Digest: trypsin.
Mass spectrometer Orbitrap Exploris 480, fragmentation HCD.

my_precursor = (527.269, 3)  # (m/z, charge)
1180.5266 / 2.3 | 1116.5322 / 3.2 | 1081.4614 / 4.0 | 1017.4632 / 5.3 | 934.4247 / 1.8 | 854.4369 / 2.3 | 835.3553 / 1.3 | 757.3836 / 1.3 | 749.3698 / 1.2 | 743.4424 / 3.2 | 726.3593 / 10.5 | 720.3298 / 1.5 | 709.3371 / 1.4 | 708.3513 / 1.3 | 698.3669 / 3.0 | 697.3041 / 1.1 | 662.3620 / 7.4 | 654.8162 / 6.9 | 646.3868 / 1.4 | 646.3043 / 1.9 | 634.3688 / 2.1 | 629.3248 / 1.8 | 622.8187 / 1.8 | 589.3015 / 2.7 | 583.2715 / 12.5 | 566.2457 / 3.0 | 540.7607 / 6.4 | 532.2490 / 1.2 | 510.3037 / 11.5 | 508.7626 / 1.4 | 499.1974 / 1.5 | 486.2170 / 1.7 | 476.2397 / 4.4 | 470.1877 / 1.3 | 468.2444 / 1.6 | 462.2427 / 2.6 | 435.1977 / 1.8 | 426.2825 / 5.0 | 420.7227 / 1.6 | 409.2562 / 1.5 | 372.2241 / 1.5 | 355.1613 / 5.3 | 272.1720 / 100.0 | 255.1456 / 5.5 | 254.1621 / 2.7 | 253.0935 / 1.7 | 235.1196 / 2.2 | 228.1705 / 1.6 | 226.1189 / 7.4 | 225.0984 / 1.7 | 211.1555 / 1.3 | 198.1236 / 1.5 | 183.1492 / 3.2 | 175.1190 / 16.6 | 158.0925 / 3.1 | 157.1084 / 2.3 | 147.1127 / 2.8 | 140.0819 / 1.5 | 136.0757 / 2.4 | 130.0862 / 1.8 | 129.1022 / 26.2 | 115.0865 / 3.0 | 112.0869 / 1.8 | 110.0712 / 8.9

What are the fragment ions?
175.12 y1, 272.17 y2, 629.32 y5, 757.38 y6, 854.44 y7, 228.17 b2, 589.30 b5, 726.36 b6, 476.24 b8++, 540.76 b9++, 654.82 b11++, 157.11 y1-H2O, 158.09 y1-NH3, 254.16 y2-H2O, 255.15 y2-NH3, 662.36 b6-CH4SO, 708.35 b6-H2O, 709.34 b6-NH3, 532.25 b9-NH3++, 646.30 b11-NH3++, 698.37 a6, 198.12 int. PQ-CO, 225.10 int. DH-CO, 226.12 int. PQ, 235.12 int. HP, 253.09 int. DH, 355.16 int. PQE, 468.24 int. PQEI, 486.22 int. QEID, 499.20 int. M[Oxidation]VDH, 583.27 int. PQEID, 110.07 Imm-H, 112.09 Imm-R-NH3

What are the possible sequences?
KVM[Oxidation]VDHPQEIDPR
Posterior probability: 99%

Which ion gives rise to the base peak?
Assignment for m/z 272.1720: y2, i.e. the last 2 residues (PR), charge 1+.

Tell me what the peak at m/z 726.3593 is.
Ion: b6. m/z: 726.3593. Corresponds to the first 6 residues (KVMVDH), charge 1+.

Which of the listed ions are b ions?
b2, b5, b6, b8, b9 and b11.